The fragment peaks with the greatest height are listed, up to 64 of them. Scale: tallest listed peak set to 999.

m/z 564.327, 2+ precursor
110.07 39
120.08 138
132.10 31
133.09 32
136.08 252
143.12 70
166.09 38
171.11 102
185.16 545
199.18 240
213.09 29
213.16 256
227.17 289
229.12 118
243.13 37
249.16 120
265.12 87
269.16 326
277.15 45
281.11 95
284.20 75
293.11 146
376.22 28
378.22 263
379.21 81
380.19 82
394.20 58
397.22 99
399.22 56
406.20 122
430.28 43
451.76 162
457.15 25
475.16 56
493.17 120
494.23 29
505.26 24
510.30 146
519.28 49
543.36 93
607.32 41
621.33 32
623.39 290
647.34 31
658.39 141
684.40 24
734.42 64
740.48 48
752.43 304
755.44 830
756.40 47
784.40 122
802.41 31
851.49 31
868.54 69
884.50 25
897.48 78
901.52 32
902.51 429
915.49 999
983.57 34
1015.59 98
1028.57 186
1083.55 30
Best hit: VLYELLQHI (prob. 99%)
Mods: none | Elemental formula: C54H86N12O14 | Explained intensity: 57% | Backbone bonds with an ion: 8 of 8 | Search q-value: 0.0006 | From protein: Transcription factor ETV6 (ETV6, P41212) | Protein positions: 112-120
Peak annotations: [(915.49, "y7"), (185.16, "a2"), (269.16, "y2"), (752.43, "y6"), (623.39, "y5"), (227.17, "int(LL)"), (213.16, "b2"), (136.08, "immonium Y"), (199.18, "int(LL-CO)"), (1028.57, "y8"), (510.30, "y4"), (293.11, "int(YE)"), (406.20, "int(LYE)"), (249.16, "int(LY-CO)"), (397.22, "y3"), (265.12, "int(YE-CO)"), (380.19, "y3-NH3"), (379.21, "y3-H2O"), (897.48, "y7-H2O"), (734.42, "y6-H2O"), (519.28, "int(LYEL)"), (277.15, "int(LY)"), (110.07, "immonium H"), (243.13, "int(EL)"), (132.10, "y1"), (376.22, "b3"), (505.26, "b4")]

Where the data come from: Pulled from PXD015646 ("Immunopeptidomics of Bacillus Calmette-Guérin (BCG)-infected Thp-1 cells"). Experimental condition: organism: Homo sapiens infected with Mycobacterium bovis BCG; strain: THP-1; material: macrophage-like cells (PMA-differentiated); treatment: infection with BCG-GFP; extract: HLA class I-bound peptides (W6/32 immunoprecipitation); fraction: pooled even HPLC fractions. A protease was not used on the sample before the peptides were measured. Source instrument: Orbitrap Fusion Lumos.